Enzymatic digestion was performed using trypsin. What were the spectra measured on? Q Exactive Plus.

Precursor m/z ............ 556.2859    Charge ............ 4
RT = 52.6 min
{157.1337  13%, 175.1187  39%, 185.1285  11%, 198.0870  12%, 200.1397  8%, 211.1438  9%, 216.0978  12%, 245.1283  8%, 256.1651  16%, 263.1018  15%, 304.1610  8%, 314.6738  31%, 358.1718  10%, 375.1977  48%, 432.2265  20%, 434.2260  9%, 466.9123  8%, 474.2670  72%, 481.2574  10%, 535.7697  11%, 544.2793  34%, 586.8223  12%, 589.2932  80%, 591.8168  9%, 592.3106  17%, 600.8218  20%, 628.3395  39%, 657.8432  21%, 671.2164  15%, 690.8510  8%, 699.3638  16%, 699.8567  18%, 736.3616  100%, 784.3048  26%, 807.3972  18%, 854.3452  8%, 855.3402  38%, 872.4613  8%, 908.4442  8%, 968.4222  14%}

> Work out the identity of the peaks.
175.1187 y1, 304.1610 y2, 375.1977 y3, 474.2670 y4, 589.2932 y5, 736.3616 y6, 807.3972 y7, 908.4442 y8, 628.3395 b5, 314.6738 b5++, 872.4613 b7, 544.2793 b9++, 600.8218 b10++, 657.8432 b11++, 358.1718 y3-NH3, 535.7697 b9-NH3++, 591.8168 b10-H2O++, 592.3106 b10-NH3++, 699.3638 b12-H2O++, 699.8567 b12-NH3++, 198.0870 internal-TN-H2O, 216.0978 internal-TN, 245.1283 internal-PF, 263.1018 internal-FD

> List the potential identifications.
LRKDDPFTNLNTAFDVAER (0.99)

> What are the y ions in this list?
y1, y2, y3, y4, y5, y6, y7 and y8.